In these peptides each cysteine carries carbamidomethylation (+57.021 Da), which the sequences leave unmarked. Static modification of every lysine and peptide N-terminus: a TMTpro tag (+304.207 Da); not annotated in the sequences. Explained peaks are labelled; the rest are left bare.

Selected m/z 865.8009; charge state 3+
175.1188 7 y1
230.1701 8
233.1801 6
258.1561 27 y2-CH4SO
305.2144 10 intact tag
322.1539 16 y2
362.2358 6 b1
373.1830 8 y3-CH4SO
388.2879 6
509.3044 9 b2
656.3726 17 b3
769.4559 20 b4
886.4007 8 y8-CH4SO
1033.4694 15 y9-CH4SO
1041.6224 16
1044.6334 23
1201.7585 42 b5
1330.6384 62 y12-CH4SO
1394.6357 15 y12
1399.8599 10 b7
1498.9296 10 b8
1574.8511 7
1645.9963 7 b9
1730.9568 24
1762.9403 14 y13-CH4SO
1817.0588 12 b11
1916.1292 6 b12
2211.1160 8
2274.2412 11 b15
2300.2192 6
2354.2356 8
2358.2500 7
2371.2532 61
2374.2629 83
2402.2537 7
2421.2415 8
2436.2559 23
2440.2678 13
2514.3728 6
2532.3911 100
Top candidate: GFFIKPTVFGNVQDDM[Oxidation]R (99%)
PTMs: oxidation on M16
Elemental formula: C106[13C]14H185N25[15N]4O32S
Monoisotopic mass: 2594.3812 Da
Bonds covered: 12 of 16
From protein: Aldehyde dehydrogenase X, mitochondrial (Aldh1b1, Q66HF8)
Residues: 397-413
Taxon: Rattus norvegicus
Observed mass: 2594.381 Da
Order not shown by the fragments: P6-T7, G10-N11, Q13-D15

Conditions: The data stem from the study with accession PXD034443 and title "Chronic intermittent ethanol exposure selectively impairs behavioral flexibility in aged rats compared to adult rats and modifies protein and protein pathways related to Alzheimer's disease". The sample was obtained from Rattus norvegicus. The sample: material: hippocampus; time: aged (70 weeks old at start); tmt mix: ethanol gavage and water gavage rats; fraction: 22. Protein digestion was performed with trypsin. Measured on Q Exactive HF.